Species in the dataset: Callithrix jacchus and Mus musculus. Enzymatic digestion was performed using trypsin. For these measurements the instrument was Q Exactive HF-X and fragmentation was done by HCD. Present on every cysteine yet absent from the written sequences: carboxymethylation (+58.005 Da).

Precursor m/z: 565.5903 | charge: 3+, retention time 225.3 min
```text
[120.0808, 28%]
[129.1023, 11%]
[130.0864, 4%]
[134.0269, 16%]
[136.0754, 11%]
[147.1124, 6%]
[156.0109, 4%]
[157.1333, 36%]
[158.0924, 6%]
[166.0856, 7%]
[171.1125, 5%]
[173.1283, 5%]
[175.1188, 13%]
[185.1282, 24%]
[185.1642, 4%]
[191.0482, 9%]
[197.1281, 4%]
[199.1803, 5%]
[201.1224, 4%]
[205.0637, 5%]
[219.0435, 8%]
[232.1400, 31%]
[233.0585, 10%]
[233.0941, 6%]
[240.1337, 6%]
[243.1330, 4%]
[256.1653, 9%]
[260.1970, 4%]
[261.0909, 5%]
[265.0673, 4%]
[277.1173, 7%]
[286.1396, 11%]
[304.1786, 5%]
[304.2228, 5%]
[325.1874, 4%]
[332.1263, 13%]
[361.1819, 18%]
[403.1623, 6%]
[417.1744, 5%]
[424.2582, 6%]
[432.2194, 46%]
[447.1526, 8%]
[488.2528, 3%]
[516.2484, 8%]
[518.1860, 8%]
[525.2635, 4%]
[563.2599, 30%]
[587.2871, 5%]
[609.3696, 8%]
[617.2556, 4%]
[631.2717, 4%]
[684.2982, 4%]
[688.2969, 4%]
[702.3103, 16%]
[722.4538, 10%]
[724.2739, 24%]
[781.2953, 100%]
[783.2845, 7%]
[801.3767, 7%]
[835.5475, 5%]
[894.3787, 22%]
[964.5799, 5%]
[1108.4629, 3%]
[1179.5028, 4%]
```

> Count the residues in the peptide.
It contains 16 residues.

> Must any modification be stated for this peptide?
No modification to report.

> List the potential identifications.
ALACVADVLGCMAEGR
Chance of being right: 99%
Close rivals: none in contention

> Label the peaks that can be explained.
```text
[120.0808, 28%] unassigned
[129.1023, 11%] unassigned
[130.0864, 4%] unassigned
[134.0269, 16%] unassigned
[136.0754, 11%] unassigned
[147.1124, 6%] unassigned
[156.0109, 4%] unassigned
[157.1333, 36%] a2
[158.0924, 6%] y1-NH3
[166.0856, 7%] unassigned
[171.1125, 5%] internal-VA
[173.1283, 5%] unassigned
[175.1188, 13%] y1
[185.1282, 24%] b2
[185.1642, 4%] unassigned
[191.0482, 9%] internal-GC-CO
[197.1281, 4%] unassigned
[199.1803, 5%] unassigned
[201.1224, 4%] unassigned
[205.0637, 5%] internal-AC-CO
[219.0435, 8%] internal-GC
[232.1400, 31%] y2
[233.0585, 10%] internal-AC
[233.0941, 6%] internal-CV-CO
[240.1337, 6%] unassigned
[243.1330, 4%] unassigned
[256.1653, 9%] b3
[260.1970, 4%] unassigned
[261.0909, 5%] internal-CV
[265.0673, 4%] unassigned
[277.1173, 7%] unassigned
[286.1396, 11%] internal-VAD
[304.1786, 5%] unassigned
[304.2228, 5%] unassigned
[325.1874, 4%] unassigned
[332.1263, 13%] internal-ACV
[361.1819, 18%] y3
[403.1623, 6%] internal-ACVA
[417.1744, 5%] unassigned
[424.2582, 6%] unassigned
[432.2194, 46%] y4
[447.1526, 8%] internal-CVAD
[488.2528, 3%] a5
[516.2484, 8%] b5
[518.1860, 8%] unassigned
[525.2635, 4%] unassigned
[563.2599, 30%] y5
[587.2871, 5%] b6
[609.3696, 8%] unassigned
[617.2556, 4%] unassigned
[631.2717, 4%] unassigned
[684.2982, 4%] b7-H2O
[688.2969, 4%] unassigned
[702.3103, 16%] b7
[722.4538, 10%] unassigned
[724.2739, 24%] y6
[781.2953, 100%] y7
[783.2845, 7%] unassigned
[801.3767, 7%] b8
[835.5475, 5%] unassigned
[894.3787, 22%] y8
[964.5799, 5%] unassigned
[1108.4629, 3%] unassigned
[1179.5028, 4%] y11
```

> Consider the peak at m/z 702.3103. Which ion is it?
Peak m/z 702.3103 -> b7: the first 7 residues (ALACVAD), charge 1+.